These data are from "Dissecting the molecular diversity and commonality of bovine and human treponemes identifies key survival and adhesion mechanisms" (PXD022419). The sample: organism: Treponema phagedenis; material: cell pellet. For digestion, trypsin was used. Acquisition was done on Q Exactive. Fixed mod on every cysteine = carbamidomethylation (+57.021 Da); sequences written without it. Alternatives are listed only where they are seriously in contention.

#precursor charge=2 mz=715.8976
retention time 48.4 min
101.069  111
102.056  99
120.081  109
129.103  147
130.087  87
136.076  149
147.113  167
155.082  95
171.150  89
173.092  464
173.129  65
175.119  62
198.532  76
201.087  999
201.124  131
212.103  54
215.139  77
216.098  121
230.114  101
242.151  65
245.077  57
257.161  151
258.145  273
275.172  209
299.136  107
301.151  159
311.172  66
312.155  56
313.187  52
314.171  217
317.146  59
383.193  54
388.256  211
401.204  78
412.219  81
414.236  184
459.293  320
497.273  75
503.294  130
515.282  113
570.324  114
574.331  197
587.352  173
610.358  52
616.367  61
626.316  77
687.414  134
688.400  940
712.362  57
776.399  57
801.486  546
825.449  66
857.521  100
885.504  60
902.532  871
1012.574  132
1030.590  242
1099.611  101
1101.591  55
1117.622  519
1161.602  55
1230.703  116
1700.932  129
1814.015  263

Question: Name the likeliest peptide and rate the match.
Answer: AELSQTITQAIQK
Probability correct: 99%

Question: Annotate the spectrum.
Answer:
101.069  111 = n/a
102.056  99 = imm(E)
120.081  109 = n/a
129.103  147 = y(1)-H2O
130.087  87 = y(1)-NH3
136.076  149 = n/a
147.113  167 = y(1)
155.082  95 = n/a
171.150  89 = n/a
173.092  464 = a(2)
173.129  65 = internal LS-CO
175.119  62 = n/a
198.532  76 = n/a
201.087  999 = b(2)
201.124  131 = internal LS
212.103  54 = internal QT-H2O
215.139  77 = internal TI
216.098  121 = internal SQ
230.114  101 = internal QT
242.151  65 = internal IQ
245.077  57 = n/a
257.161  151 = y(2)-H2O
258.145  273 = y(2)-NH3
275.172  209 = y(2)
299.136  107 = internal SQT-H2O
301.151  159 = internal TQA
311.172  66 = n/a
312.155  56 = n/a
313.187  52 = internal QAI
314.171  217 = b(3)
317.146  59 = internal SQT
383.193  54 = b(4)-H2O
388.256  211 = y(3)
401.204  78 = b(4)
412.219  81 = n/a
414.236  184 = internal ITQA
459.293  320 = y(4)
497.273  75 = n/a
503.294  130 = n/a
515.282  113 = n/a
570.324  114 = y(5)-NH3
574.331  197 = n/a
587.352  173 = y(5)
610.358  52 = n/a
616.367  61 = n/a
626.316  77 = n/a
687.414  134 = n/a
688.400  940 = y(6)
712.362  57 = n/a
776.399  57 = n/a
801.486  546 = y(7)
825.449  66 = n/a
857.521  100 = n/a
885.504  60 = y(8)-NH3
902.532  871 = y(8)
1012.574  132 = y(9)-H2O
1030.590  242 = y(9)
1099.611  101 = y(10)-H2O
1101.591  55 = n/a
1117.622  519 = y(10)
1161.602  55 = n/a
1230.703  116 = y(11)
1700.932  129 = n/a
1814.015  263 = n/a
Probable co-eluting peptide: GSSVLLRPACSGTGIIAGGTIR/3 at m/z 715.06, with y(1) (175.119), y(5) (503.294), y(6) (574.331), y(7) (687.414), y(9) (857.521)